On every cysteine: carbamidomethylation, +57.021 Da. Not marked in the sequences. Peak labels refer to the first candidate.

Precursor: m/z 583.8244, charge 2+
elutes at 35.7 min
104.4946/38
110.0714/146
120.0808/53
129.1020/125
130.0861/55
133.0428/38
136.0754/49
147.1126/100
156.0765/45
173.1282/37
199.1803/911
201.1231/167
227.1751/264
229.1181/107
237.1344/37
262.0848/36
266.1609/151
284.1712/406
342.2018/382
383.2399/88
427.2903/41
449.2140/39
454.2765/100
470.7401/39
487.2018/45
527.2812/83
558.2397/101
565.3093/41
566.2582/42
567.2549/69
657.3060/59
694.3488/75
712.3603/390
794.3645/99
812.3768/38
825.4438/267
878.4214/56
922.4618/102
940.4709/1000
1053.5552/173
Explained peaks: {"H immonium": 110.0714, "y1-H2O": 129.1020, "y1-NH3": 130.0861, "y1": 147.1126, "a2": 199.1803, "internal LD-CO": 201.1231, "b2": 227.1751, "internal LD": 229.1181, "internal VH": 237.1344, "y2-H2O": 266.1609, "y2": 284.1712, "b3": 342.2018, "y3": 383.2399, "y4": 454.2765, "y8++": 470.7401, "internal DIEE": 487.2018, "y9++": 527.2812, "y5-H2O": 565.3093, "y6-H2O": 694.3488, "y6": 712.3603, "y7": 825.4438, "y8-H2O": 922.4618, "y8": 940.4709, "y9": 1053.5552}
Best candidate: LLDIEEAVHK (confidence 99%)
Modifications: none | Bond coverage: 8 of 9 | Source protein: Xin actin-binding repeat-containing protein 1 (XIRP1, Q702N8) | Organism: Homo sapiens | Residues whose order the peaks leave open: none

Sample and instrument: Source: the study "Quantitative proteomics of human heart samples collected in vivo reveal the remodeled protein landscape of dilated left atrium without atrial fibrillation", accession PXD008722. Derived from Homo sapiens. Recorded for this sample: material: right atrium biopsy; clinical group: mitral valve regurgitation; fraction: 4. Peptides were generated by digestion with trypsin. MS instrument: Q Exactive | fragmentation: HCD.